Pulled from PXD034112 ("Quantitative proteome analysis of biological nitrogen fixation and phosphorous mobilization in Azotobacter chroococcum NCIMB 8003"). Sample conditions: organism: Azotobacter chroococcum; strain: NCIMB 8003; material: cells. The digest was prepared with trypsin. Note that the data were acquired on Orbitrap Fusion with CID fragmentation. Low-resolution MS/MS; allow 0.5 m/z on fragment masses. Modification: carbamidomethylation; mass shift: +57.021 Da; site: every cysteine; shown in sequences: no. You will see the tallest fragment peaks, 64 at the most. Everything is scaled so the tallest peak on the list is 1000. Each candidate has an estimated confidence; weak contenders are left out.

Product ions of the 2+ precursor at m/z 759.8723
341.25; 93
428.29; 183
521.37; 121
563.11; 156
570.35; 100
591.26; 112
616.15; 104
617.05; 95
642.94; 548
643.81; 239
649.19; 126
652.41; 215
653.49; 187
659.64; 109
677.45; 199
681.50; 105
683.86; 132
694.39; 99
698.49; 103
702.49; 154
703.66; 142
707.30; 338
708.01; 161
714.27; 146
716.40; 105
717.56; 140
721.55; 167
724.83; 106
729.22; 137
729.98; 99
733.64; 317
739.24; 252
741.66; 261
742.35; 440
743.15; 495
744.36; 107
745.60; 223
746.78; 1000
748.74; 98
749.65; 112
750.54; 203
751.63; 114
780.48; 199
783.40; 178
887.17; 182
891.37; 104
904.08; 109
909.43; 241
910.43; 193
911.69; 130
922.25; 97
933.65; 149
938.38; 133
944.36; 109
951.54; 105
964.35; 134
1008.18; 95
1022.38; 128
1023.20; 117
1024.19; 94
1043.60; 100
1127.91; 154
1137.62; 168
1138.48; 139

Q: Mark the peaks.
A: y5 at 521.37, y6 +M at 652.41, y7 +K at 780.48, y8 +E at 909.43, y10 +DL at 1137.62, y11 2+ +F at 642.94, b6 at 739.24, y10 13C at 1138.48

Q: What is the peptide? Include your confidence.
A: SFFDLEKMESASK, firm, 99%

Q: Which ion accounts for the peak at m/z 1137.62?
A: m/z 1137.62 corresponds to y10, i.e. the last 10 residues (DLEKMESASK), charge 1+.

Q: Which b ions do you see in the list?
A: b6.

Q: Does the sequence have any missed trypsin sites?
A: missed=1; after K7.

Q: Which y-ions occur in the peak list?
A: y5, y6, y7, y8, y10 and y11.